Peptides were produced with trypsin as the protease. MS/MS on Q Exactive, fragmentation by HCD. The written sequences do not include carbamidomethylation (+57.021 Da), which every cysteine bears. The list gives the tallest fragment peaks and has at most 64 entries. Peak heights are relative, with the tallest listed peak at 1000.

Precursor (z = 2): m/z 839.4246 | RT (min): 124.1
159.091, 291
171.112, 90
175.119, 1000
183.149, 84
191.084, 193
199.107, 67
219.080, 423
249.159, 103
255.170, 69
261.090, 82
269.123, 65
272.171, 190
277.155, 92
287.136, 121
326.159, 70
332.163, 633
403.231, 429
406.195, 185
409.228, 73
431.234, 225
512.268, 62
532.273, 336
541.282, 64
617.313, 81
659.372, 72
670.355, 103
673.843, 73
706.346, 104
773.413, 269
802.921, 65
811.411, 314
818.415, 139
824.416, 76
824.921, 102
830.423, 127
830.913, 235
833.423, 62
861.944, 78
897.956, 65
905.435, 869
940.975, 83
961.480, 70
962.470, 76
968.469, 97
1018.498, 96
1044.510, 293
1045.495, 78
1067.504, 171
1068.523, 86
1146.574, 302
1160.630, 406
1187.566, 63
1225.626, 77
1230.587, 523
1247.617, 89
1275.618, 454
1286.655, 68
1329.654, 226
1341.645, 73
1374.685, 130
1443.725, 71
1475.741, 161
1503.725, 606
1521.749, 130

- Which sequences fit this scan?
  {"SMIVWRPFEEVER": "99%"}

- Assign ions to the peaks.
  y1 175.119
y3 403.231
y4 532.273
y7 905.435
y9 1247.617
y10++ 673.843
b2 219.080
b3 332.163
b4 431.234
b5 617.313
b6 773.413
b9 1146.574
b10 1275.618
b11 1374.685
b12 1503.725
y2-NH3 287.136
y8-NH3 1044.510
y9-NH3 1230.587
y10-NH3 1329.654
a2 191.084
a12 1475.741
prec-H2O++ 830.423
prec-NH3++ 830.913
immonium W 159.091

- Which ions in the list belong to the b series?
  b2, b3, b4, b5, b6, b9, b10, b11 and b12.

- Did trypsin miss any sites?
  None were missed.

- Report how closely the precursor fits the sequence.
  Referenced to the computed m/z of 839.4245, the error is +0.1 ppm.

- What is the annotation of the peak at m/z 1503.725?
  The annotation at m/z 1503.725 is b12, which stands for the first 12 residues (SMIVWRPFEEVE), charge 1+.